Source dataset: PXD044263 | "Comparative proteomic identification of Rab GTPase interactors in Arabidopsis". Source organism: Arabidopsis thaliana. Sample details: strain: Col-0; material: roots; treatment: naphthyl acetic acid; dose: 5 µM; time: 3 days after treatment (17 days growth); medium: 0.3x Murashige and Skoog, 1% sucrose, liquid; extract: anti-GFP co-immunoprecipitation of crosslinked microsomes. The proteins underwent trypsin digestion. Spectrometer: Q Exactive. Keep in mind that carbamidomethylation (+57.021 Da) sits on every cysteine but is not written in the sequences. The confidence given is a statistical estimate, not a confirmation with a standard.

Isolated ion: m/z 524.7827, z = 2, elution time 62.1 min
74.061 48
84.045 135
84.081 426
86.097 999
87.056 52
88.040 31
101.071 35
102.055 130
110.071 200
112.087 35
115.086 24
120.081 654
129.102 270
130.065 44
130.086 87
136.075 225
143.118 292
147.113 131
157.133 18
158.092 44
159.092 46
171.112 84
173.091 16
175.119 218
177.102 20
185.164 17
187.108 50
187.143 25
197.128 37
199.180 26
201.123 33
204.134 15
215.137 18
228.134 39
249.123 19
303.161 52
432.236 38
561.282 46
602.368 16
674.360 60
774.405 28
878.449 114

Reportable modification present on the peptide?
No.

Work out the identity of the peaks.
ion	m/z
y1+ +R	175.119
y3+ +AW	432.236
y4+ +E	561.282
y5+ +I	674.360
y7+ +GF	878.449
b2+ +AV	171.112
b3+ +G	228.134
y1-NH3+	158.092
a2+	143.118
immonium E-H2O	84.045
immonium L/I	86.097
immonium E	102.055
immonium R-NH3	112.087
immonium F	120.081
immonium W	159.092

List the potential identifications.
1. AVGFIEAWR (99%)

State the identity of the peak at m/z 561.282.
m/z 561.282, ion y4+, the last 4 residues (EAWR), charge 1+.